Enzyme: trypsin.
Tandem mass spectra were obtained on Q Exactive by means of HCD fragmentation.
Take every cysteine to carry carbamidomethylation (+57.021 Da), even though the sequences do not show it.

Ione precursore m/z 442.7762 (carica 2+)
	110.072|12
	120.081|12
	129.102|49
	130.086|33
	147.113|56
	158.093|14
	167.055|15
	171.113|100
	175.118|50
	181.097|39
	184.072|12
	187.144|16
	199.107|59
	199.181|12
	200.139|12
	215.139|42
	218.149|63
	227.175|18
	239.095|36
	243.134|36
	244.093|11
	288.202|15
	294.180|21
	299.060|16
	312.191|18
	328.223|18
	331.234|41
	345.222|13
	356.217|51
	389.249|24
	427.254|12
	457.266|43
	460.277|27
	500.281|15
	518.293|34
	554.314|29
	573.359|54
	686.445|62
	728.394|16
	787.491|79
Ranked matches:
1. PTLLEIAK [near certain, 99%]
Chemical formula: C41H73N9O12
Theoretical neutral mass: 883.5379 Da
Explained intensity: 77%
Cleavages seen: 7 of 7
Specificity: one end was not made by the enzyme
Matched peaks: 129.102 y1-18 | 130.086 y1-17 | 147.113 y1 | 171.113 a2 | 181.097 b2-18 | 187.144 TL-28 internal | 199.107 b2 | 199.181 LL-28 internal | 200.139 y2-18 | 215.139 TL internal | 218.149 y2 | 227.175 LL internal | 243.134 LE internal | 294.180 b3-18 | 312.191 b3 | 328.223 TLL internal | 331.234 y3 | 356.217 LLE internal | 427.254 LEIA internal | 457.266 TLLE internal | 460.277 y4 | 554.314 b5 | 573.359 y5 | 686.445 y6 | 787.491 y7